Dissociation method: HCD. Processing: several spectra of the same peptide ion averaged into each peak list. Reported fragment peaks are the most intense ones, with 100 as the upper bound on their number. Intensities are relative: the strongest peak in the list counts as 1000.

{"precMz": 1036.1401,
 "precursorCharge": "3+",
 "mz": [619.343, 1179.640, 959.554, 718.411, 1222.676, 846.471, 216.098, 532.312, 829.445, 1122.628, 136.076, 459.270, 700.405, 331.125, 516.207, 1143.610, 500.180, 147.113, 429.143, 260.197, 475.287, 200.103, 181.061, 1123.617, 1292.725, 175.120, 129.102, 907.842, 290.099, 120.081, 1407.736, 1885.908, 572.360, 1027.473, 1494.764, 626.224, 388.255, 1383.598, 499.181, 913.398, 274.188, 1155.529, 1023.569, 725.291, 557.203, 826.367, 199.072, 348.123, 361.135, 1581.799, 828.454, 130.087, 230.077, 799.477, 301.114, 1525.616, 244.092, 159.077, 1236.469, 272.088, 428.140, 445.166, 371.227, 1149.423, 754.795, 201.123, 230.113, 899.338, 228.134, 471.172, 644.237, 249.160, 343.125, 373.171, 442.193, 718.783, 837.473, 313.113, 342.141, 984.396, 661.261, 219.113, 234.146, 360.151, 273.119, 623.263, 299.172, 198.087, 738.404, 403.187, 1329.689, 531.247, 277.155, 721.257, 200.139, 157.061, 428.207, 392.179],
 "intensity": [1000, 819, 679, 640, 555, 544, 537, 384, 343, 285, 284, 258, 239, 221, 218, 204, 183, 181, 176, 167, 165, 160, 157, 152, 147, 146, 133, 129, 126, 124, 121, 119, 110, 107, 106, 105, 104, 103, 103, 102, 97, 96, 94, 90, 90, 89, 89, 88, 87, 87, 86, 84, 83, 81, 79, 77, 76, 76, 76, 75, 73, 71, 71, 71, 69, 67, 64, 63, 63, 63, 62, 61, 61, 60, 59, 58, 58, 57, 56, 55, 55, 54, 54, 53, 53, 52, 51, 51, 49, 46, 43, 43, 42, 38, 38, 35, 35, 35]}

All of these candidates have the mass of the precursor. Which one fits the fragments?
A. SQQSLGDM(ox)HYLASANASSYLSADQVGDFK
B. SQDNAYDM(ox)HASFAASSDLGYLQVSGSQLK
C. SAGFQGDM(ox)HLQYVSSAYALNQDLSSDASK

B
How many b and y ions match? 2 for A, 23 for B and 4 for C.

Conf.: confident, 99%
Peak assignments:
| m/z | ion |
|---|---|
| 120.081 | imm F |
| 129.102 | y1-H2O |
| 130.087 | y1-NH3 |
| 136.076 | imm Y |
| 147.113 | y1 |
| 159.077 | int AS |
| 198.087 | b2-H2O |
| 199.072 | b2-NH3 |
| 200.139 | int QV-CO |
| 216.098 | b2 |
| 219.113 | int FA |
| 228.134 | int QV |
| 230.077 | int DN |
| 230.113 | int AAS |
| 244.092 | int QD |
| 249.160 | int YL-CO |
| 260.197 | y2 |
| 272.088 | int SSD-H2O |
| 273.119 | int GSQ |
| 277.155 | int YL |
| 290.099 | int SSD |
| 301.114 | int DNA |
| 313.113 | b3-H2O |
| 331.125 | b3 |
| 360.151 | int SGSQ |
| 361.135 | int ASSD |
| 371.227 | y3-NH3 |
| 373.171 | int SDLG |
| 388.255 | y3 |
| 403.187 | int SSDL |
| 428.140 | b4-NH3 |
| 445.166 | b4 |
| 471.172 | int DM(ox)HA |
| 475.287 | y4 |
| 499.181 | b5-NH3 |
| 516.207 | b5 |
| 532.312 | y5 |
| 619.343 | y6 |
| 661.261 | b6-H2O |
| 700.405 | y7-H2O |
| 718.411 | y7 |
| 718.783 | b13-H2O++ |
| 754.795 | b14-NH3++ |
| 828.454 | y8-H2O |
| 829.445 | y8-NH3 |
| 846.471 | y8 |
| 899.338 | b17-NH3++ |
| 907.842 | b17++ |
| 959.554 | y9 |
| 984.396 | b19-NH3++ |
| 1122.628 | y10 |
| 1123.617 | y10 M+1 |
| 1149.423 | b10 |
| 1179.640 | y11 |
| 1236.469 | b11 |
| 1292.725 | y12 |
| 1407.736 | y13 |
| 1494.764 | y14 |
| 1525.616 | b14 |
| 1581.799 | y15 |